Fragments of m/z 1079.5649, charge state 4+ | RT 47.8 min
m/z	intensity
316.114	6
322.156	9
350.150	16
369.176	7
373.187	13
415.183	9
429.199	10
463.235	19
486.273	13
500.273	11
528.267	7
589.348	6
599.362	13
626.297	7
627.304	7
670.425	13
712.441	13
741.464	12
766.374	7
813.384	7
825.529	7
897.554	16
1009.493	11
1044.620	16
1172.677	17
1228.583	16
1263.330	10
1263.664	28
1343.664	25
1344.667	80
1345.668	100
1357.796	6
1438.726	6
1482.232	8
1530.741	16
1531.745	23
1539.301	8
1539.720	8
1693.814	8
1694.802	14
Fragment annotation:
| m/z | ion |
|---|---|
| 429.199 | b4+ |
| 500.273 | a5+ |
| 528.267 | b5+ |
| 670.425 | y6+ |
| 741.464 | y7+ |
| 897.554 | y9+ |
| 1044.620 | y10+ |
| 1172.677 | y11+ |
| 1263.330 | y35+++ |
| 1263.664 | y35+++ 13C |
| 1357.796 | y12+ |
| 1438.726 | y27++ |
| 1482.232 | y28++ |
Best candidate: IEEGVPQFLILISSGKSDDEVDDSAAELK[+57.0215]QFGVAPLTIAR
Certainty: very weak, 30%

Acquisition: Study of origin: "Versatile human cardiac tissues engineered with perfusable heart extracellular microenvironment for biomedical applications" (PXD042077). Sample species: Sus scrofa domesticus. Recorded for this sample: material: decellularized heart extracellular matrix hydrogel. Protease for the digest: trypsin. Run on Q Exactive HF, fragmented with HCD.